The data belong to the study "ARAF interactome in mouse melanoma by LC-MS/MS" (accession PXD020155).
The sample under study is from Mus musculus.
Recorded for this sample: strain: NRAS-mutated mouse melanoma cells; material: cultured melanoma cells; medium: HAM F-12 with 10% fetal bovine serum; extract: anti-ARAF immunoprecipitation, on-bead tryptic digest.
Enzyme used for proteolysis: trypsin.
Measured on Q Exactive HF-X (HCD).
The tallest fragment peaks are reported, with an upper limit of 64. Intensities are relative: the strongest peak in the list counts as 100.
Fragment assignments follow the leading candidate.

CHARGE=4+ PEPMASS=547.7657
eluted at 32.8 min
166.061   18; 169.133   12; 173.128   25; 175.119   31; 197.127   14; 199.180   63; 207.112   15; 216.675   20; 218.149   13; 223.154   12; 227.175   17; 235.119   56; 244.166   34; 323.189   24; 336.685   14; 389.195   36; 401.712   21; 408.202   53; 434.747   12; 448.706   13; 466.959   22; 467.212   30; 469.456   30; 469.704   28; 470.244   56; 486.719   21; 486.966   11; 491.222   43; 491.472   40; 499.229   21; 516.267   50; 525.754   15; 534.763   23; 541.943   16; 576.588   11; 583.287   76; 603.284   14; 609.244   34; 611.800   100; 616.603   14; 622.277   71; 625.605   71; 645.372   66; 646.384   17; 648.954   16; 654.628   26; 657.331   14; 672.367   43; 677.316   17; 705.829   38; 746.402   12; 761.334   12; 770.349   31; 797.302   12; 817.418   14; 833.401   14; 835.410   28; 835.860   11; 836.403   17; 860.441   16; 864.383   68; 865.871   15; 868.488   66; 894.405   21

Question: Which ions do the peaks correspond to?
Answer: 175.12: y1, 199.18: a2, 227.18: b2, 235.12: int(PH), 389.20: y10³⁺, 401.71: y7²⁺, 408.20: y11³⁺, 466.96: y17⁴⁺, 467.21: y17⁴⁺ isotope, 470.24: y8²⁺, 491.22: y18⁴⁺, 491.47: y18⁴⁺ isotope, 525.75: y9-H2O²⁺, 534.76: y9²⁺, 576.59: y16³⁺, 583.29: y10²⁺, 603.28: y11-NH3²⁺, 609.24: int(PHGMEG), 611.80: y11²⁺, 622.28: y17³⁺, 654.63: y18³⁺, 677.32: y12²⁺, 705.83: y13²⁺, 770.35: y14²⁺, 835.41: b8, 835.86: y15²⁺, 864.38: y16²⁺

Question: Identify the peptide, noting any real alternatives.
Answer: LLPHGMEGMGPEHSSARPER
Confidence: near certain, 99%
Not ruled out: none